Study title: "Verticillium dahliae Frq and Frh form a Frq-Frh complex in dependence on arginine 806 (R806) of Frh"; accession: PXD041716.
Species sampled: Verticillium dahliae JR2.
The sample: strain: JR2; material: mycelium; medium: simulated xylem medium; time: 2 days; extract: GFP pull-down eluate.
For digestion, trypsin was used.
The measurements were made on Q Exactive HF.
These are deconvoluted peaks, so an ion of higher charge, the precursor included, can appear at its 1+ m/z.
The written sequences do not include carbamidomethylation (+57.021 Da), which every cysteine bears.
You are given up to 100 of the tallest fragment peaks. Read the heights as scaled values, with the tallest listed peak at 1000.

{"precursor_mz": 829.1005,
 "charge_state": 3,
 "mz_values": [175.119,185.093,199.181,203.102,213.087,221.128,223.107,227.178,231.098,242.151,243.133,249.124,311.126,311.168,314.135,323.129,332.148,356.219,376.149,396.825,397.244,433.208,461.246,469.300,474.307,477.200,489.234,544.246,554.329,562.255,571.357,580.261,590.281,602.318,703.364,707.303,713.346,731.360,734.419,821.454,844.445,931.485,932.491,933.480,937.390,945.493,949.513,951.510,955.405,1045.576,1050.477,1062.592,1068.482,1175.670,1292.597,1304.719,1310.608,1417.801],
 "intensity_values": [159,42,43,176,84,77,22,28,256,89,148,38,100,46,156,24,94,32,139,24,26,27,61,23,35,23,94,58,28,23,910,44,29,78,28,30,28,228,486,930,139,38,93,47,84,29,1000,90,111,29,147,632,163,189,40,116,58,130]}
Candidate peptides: {"TETFTPDYILEIIQSYPSLVR": "99%"}
Elemental formula: C115H177N25O36 | Mass error: +0.3 ppm | Explained intensity: 89% | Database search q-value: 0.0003 | Residues the ladder does not order: T1-E2, F4-T5, P6-Y8, S18-V20
Identified fragments: {"949.513": "y8", "821.454": "y7", "571.357": "y5", "1062.592": "y9", "734.419": "y6", "231.098": "b2", "731.360": "int. PDYILE", "1175.670": "y10", "203.102": "a2", "1068.482": "b9", "175.119": "y1", "314.135": "b3-H2O", "243.133": "int. LE", "1050.477": "b9-H2O", "376.149": "int. PDY", "1417.801": "y12", "1304.719": "y11", "955.405": "b8", "489.234": "int. PDYI", "332.148": "b3", "932.491": "y8-NH3", "242.151": "int. IQ", "937.390": "b8-H2O", "213.087": "b2-H2O", "602.318": "int. PDYIL", "221.128": "int. TF-CO", "1310.608": "b11", "580.261": "b5", "185.093": "int. PS", "1292.597": "b11-H2O", "249.124": "int. TF", "474.307": "y4", "356.219": "int. ILE", "1045.576": "y9-NH3", "554.329": "y5-NH3", "397.244": "int. PSLV", "562.255": "b5-H2O", "469.300": "int. ILEI", "477.200": "int. TPDY"}